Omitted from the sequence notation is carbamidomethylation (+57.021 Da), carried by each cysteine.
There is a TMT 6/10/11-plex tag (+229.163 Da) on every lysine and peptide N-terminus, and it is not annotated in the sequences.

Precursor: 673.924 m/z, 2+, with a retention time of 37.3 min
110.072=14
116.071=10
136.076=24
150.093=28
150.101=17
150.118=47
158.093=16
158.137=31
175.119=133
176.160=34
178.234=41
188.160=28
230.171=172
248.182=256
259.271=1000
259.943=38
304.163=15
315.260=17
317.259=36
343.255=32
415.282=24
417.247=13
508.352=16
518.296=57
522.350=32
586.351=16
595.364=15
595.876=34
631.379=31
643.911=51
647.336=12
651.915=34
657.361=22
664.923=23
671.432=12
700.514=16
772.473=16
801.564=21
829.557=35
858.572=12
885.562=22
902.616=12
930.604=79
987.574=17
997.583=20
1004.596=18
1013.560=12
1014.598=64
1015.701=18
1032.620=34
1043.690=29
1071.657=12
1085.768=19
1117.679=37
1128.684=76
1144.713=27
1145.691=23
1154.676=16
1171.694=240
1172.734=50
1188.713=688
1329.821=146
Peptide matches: {"LKETLER": "90%"}
Mods: only the fixed ones
Formula: C54[13C]8H109N13[15N]2O17
Theoretical neutral mass: 1345.8335 Da
Bonds covered: 6 of 6
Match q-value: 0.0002
Protein's organism: Bacillus subtilis
Precursor neutral mass: 1345.833 Da
Order not shown by the fragments: none
Interpreted peaks: y1-NH3 at 158.093, y1 at 175.119, whole tag at 230.171, y2 at 304.163, a1 at 315.260, b1 at 343.255, y3 at 417.247, y4 at 518.296, b5(2+) at 522.350, y5 at 647.336, precursor-H2O(2+) at 664.923, b2 at 700.514, a3 at 801.564, b3 at 829.557, a4 at 902.616, b4 at 930.604, y6-NH3 at 987.574, y6 at 1004.596, a5 at 1015.701, b5 at 1043.690, b6 at 1172.734

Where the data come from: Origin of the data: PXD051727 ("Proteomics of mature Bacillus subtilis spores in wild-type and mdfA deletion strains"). Sample species: Bacillus subtilis PY79. Digestion protease: trypsin. Spectra were acquired on Orbitrap Fusion.